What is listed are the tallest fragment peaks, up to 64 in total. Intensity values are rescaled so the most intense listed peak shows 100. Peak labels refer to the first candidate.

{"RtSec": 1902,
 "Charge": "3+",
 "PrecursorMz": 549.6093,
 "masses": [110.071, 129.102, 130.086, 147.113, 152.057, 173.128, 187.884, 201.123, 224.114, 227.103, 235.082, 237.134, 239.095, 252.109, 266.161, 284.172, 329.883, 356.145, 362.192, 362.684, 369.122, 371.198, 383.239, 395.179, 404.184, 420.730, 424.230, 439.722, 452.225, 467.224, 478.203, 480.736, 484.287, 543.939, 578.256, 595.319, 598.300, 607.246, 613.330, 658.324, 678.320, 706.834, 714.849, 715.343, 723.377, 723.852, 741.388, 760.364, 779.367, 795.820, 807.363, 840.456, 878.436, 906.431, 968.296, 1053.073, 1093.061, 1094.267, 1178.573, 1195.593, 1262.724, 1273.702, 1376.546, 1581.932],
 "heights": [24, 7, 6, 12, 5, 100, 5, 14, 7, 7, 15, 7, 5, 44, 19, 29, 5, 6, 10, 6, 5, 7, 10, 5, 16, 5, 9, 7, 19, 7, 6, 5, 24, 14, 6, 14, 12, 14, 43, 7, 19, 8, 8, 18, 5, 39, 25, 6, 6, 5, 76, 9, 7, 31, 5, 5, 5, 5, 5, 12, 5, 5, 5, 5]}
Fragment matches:
147.113 y1 +K
284.172 y2 +H
383.239 y3 +V
484.287 y4 +T
613.330 y5 +E
741.388 y6 +Q
371.198 y6^2
840.456 y7 +V
420.730 y7^2
1195.593 y10 +PEE
598.300 y10^2
723.852 y12^2 +NH
201.123 b2 +SI
452.225 b4 +NH
678.320 b6 +PE
807.363 b7 +E
404.184 b7^2
906.431 b8 +V
129.102 y1-18
130.086 y1-17
266.161 y2-18
595.319 y5-18
723.377 y6-18
362.192 y6-18^2
362.684 y6-17^2
1178.573 y10-17
714.849 y12-18^2
715.343 y12-17^2
395.179 b7-18^2
173.128 a2
424.230 a4
779.367 a7
878.436 a8
224.114 int. NH-28
227.103 int. PE
237.134 int. VH
252.109 int. NH
356.145 int. PEE
467.224 int. ETVH
478.203 int. NHPE
110.071 immonium H
Match: SINHPEEVQETVHK
Assignment confidence: 0.99
Modified residues: none
Chemical formula: C70H111N21O25
Mass error: +0.0 ppm
Share of listed intensity explained: 83%
Protein match: Elongation factor 3 (CHLRE_04g222700v5, A8ISZ1)
Position in protein: 228-241
Species: Chlamydomonas reinhardtii
Observed mass: 1645.806 Da
Order taken from the database: S1-I2, N3-H4, P5-E6

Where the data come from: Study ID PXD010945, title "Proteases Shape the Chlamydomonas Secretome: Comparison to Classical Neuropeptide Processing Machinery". Sampled organism(s): Chlamydomonas reinhardtii. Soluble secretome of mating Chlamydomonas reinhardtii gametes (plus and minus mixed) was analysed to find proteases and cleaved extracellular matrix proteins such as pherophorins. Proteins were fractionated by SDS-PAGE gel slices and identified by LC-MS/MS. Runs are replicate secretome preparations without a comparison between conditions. Conditions of this sample: material: soluble secretome of mating gametes; extract: SDS-PAGE gel slice, tryptic digest. Protease used: trypsin. The instrument used was Orbitrap Fusion.